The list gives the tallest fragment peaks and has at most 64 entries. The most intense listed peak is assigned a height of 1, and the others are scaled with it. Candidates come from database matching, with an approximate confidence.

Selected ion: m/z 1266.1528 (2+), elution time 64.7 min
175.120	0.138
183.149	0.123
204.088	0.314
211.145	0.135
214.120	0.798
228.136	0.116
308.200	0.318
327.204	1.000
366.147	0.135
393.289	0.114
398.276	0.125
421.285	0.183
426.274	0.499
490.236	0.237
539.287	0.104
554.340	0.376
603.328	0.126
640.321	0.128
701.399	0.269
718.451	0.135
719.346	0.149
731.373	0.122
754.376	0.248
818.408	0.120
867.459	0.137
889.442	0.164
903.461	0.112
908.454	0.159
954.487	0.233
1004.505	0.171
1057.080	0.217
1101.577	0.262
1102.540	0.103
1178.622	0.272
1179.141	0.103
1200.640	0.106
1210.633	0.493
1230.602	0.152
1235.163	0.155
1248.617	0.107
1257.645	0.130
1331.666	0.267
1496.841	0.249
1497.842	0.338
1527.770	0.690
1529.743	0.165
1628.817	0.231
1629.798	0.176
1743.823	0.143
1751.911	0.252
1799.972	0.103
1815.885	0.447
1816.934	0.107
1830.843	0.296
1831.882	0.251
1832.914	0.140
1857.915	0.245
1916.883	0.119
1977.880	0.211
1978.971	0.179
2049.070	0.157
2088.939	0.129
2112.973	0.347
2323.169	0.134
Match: [Carbamidomethyl]-VGLVQFSDTPVTEFSLNTYQTK
How sure: moderate, 75%
Precursor neutral mass: 2530.291 Da
Fragment ions:
- 214.120: b2+
- 228.136: int(VQ)
- 327.204: b3+
- 398.276: a4+
- 426.274: b4+
- 539.287: y4+
- 554.340: b5+
- 640.321: y5+
- 701.399: b6+
- 754.376: y6+
- 867.459: y7+
- 903.461: b8+
- 954.487: y8+
- 1004.505: b9+
- 1101.577: b10+
- 1200.640: b11+
- 1230.602: y10+
- 1257.645: prec-NH3++
- 1331.666: y11+
- 1527.770: y13+
- 1628.817: y14+
- 1743.823: y15+
- 1830.843: y16+
- 2088.939: y18-NH3+

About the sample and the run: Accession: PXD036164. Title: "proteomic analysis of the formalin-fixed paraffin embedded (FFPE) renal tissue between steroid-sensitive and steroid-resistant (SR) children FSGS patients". Sample organism: Homo sapiens. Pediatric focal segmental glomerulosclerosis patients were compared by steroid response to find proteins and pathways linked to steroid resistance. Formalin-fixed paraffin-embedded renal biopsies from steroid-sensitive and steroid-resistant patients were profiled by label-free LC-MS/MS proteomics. Proteins were proteolysed with trypsin. These are HCD spectra acquired on Q Exactive HF.